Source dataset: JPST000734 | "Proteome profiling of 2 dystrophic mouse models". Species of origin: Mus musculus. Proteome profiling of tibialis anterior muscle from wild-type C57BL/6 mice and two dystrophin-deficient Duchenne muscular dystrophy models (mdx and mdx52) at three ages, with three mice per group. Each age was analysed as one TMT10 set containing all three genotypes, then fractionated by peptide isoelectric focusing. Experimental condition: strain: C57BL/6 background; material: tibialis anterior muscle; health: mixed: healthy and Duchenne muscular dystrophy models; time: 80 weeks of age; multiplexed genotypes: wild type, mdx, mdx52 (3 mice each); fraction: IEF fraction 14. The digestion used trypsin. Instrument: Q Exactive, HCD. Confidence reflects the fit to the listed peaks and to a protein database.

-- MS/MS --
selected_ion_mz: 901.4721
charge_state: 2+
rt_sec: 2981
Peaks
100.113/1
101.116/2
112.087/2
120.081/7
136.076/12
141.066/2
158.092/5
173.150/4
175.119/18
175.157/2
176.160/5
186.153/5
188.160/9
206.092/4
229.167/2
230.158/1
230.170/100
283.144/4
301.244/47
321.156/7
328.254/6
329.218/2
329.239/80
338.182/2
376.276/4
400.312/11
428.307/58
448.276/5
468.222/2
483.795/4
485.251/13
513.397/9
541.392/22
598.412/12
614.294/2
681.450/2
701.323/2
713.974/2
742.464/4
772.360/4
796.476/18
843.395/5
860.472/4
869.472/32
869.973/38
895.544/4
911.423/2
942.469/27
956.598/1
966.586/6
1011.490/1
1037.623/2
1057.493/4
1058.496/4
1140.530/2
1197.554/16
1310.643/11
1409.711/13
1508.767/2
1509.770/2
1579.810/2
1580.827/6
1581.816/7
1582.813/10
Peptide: (+229.16)-VVIGM(+15.99)DVAASEFYR, 0.99
Chemical formula: C78[13C]4H129N18[15N]O24S
Monoisotopic mass: 1800.9283 Da
Precursor error: +0.7 ppm
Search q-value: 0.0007
Neutral mass: 1800.930 Da
Order not fixed by the main ion series: none
Marked peaks: 175.119 -> y1 | 338.182 -> y2 | 485.251 -> y3 | 614.294 -> y4 | 701.323 -> y5 | 772.360 -> y6 | 843.395 -> y7 | 942.469 -> y8 | 1057.493 -> y9 | 329.239 -> b1 | 428.307 -> b2 | 541.392 -> b3 | 598.412 -> b4 | 860.472 -> b6 | 158.092 -> y1-NH3 | 321.156 -> y2-NH3 | 468.222 -> y3-NH3 | 1140.530 -> y10-CH4SO | 1197.554 -> y11-CH4SO | 1310.643 -> y12-CH4SO | 1409.711 -> y13-CH4SO | 681.450 -> b5-CH4SO | 796.476 -> b6-CH4SO | 895.544 -> b7-CH4SO | 966.586 -> b8-CH4SO | 1037.623 -> b9-CH4SO | 301.244 -> a1 | 400.312 -> a2 | 513.397 -> a3 | 869.472 -> precursor-CH4SO²⁺ | 112.087 -> imm R-NH3 | 120.081 -> imm F | 136.076 -> imm Y | 230.170 -> whole tag | 869.973 -> precursor-CH4SO²⁺ isotope | 1058.496 -> y9 isotope